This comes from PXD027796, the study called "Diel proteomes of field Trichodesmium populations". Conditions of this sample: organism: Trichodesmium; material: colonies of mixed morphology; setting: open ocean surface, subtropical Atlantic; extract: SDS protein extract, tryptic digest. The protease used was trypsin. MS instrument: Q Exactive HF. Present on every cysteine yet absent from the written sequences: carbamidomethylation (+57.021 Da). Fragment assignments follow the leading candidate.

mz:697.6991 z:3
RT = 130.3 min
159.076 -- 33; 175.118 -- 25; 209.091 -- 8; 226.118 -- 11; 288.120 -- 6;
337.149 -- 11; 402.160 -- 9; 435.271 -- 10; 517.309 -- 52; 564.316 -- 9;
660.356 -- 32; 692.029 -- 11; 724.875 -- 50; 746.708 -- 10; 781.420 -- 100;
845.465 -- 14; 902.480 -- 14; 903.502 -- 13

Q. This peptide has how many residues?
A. It has 18 residues.

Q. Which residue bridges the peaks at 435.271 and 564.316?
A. The distance between the peaks is 129.045, which fits the residue mass of glutamate (E), 129.043.

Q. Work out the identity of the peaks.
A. b2+ at 159.076, y1+ at 175.118, b3+ at 288.120, b4+ at 402.160, y3+ at 435.271, y8++ at 517.309, y4+ at 564.316, y11++ at 660.356, prec-NH3+++ at 692.029, y12++ at 724.875, y13++ at 781.420, y14++ at 845.465, y15++ at 902.480, y7-NH3+ at 903.502

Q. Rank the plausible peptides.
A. SAENKLENGDITVREFIR, firm, 99%